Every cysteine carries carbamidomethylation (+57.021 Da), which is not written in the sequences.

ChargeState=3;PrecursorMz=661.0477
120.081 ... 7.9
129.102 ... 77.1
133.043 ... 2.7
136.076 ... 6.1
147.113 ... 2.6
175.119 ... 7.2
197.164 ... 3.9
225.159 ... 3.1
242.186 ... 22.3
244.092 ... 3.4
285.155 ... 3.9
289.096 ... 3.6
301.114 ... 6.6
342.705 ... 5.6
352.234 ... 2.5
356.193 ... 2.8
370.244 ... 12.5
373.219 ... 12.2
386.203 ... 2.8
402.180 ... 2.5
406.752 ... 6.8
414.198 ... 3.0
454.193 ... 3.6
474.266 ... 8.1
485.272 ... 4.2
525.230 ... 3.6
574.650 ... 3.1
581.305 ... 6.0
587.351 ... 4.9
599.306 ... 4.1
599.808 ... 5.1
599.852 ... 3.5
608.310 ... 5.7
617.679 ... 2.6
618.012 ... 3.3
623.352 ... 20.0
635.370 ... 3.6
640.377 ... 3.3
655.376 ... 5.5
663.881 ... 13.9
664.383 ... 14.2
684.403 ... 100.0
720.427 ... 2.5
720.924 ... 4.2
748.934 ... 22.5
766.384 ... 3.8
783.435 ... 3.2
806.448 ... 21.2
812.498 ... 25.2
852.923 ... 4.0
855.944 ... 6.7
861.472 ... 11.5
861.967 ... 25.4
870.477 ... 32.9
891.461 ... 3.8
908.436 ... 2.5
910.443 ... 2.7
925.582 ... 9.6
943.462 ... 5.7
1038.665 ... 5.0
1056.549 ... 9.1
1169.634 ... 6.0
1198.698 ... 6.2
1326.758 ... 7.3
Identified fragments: y1 175.12; y3 373.22; y4 474.27; y5 587.35; y6 684.40; y6^2+ 342.71; y7 812.50; y7^2+ 406.75; y8 925.58; y9 1038.67; y10 1198.70; y10^2+ 599.85; y11^2+ 635.37; y12 1326.76; y12^2+ 663.88; y13^2+ 720.43; y14^2+ 748.93; y15^2+ 806.45; y16^2+ 870.48; y17^3+ 623.35; b2 242.19; b3 370.24; b4 485.27; b6 655.38; b8 783.44; b9 943.46; b10 1056.55; b11 1169.63; y3-NH3 356.19; y16-H2O^2+ 861.47; y16-NH3^2+ 861.97; b2-NH3 225.16; b3-H2O 352.23; internal-QD 244.09; internal-GAC 289.10; internal-QDG 301.11; internal-IGAC 402.18; internal-QDGI 414.20; imm C(cam) 133.04; y12^2+ iso1 664.38; y13^2+ iso1 720.92
Possible sequences:
- LKQDGIGACLLKPLTPTR (very high)
Elemental formula: C87H153N25O25S
Theoretical neutral mass: 1980.1190 Da
Precursor error: +1.1 ppm
Explained intensity: 74%
Bond coverage: 16 of 17
Order taken from the database: P16-T17

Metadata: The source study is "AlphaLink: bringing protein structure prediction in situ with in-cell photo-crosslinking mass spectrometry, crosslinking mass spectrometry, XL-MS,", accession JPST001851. The specimen is from Escherichia coli. Conditions of this sample: run type: fraction series; strain: K12; material: cells; treatment: photo-leucine labelling and in-cell UV crosslinking; dose: 0.75 mM photo-leucine; time: 22 h growth; medium: M9 minimal medium with 0.2% glucose; extract: membrane fraction, crosslinked peptides enriched by SCX and SEC; fraction: SCX20_SEC10. Protein cleavage by trypsin. Mass spectrometer: Orbitrap Fusion Lumos.